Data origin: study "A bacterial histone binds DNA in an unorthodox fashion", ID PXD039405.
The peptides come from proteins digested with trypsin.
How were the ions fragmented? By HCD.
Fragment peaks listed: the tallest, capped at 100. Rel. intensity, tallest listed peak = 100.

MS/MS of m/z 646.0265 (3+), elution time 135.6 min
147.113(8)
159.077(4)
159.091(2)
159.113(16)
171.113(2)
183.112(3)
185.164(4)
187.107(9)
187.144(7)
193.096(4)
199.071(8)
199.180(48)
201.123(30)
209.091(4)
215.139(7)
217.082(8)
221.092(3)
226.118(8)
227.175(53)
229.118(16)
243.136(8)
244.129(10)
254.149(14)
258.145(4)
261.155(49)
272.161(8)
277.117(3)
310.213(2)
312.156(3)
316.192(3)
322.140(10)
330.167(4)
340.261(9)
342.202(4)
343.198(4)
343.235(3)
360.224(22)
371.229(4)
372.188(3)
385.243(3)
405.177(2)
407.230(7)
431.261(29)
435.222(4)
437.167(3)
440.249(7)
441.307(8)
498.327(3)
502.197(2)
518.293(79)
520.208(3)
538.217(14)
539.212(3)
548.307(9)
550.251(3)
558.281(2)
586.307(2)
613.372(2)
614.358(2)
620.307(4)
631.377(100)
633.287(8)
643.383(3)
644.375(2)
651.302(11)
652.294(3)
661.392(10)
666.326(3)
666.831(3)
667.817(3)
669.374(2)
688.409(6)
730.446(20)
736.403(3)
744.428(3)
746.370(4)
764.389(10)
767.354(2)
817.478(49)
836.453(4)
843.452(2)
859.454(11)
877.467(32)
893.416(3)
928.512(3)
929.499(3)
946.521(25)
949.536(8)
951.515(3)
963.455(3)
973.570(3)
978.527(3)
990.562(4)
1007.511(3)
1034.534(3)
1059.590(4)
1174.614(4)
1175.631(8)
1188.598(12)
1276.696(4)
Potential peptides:
1. ILLTGYTDLESVISAVNK, 0.99
Theoretical neutral mass: 1935.0565 Da
Error: +0.6 ppm
Share of listed intensity explained: 78%
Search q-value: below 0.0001
Source protein: histidine kinase (B9G79_02905, A0A1Z3N542)
Residues: 80-97
Organism: Bdellovibrio bacteriovorus
Neutral mass: 1935.058 Da
Fragment matches:
| m/z | ion |
|---|---|
| 147.113 | y1 |
| 159.077 | internal TG |
| 159.113 | internal SV-28 |
| 171.113 | internal AV |
| 183.112 | internal IS-18 |
| 187.107 | internal SV |
| 187.144 | internal LT-28 |
| 193.096 | internal GY-28 |
| 199.071 | internal TD-18 |
| 199.180 | a2 |
| 201.123 | internal IS |
| 215.139 | internal LT |
| 217.082 | internal TD |
| 221.092 | internal GY |
| 227.175 | b2 |
| 229.118 | internal DL |
| 243.136 | internal LE |
| 244.129 | y2-17 |
| 254.149 | internal LTG-18 |
| 258.145 | internal SAV |
| 261.155 | y2 |
| 272.161 | internal LTG |
| 312.156 | internal TDL-18 |
| 316.192 | y6^2 |
| 322.140 | internal TGY |
| 330.167 | internal TDL |
| 340.261 | b3 |
| 343.198 | y3-17 |
| 360.224 | y3 |
| 371.229 | internal VISA |
| 372.188 | internal SAVN |
| 385.243 | internal LLTG |
| 431.261 | y4 |
| 435.222 | internal LTGY |
| 437.167 | internal GYTD |
| 441.307 | b4 |
| 498.327 | b5 |
| 518.293 | y5 |
| 613.372 | y6-18 |
| 631.377 | y6 |
| 643.383 | b6-18 |
| 661.392 | b6 |
| 730.446 | y7 |
| 744.428 | b7-18 |
| 817.478 | y8 |
| 859.454 | b8-18 |
| 877.467 | b8 |
| 928.512 | y9-18 |
| 929.499 | y9-17 |
| 946.521 | y9 |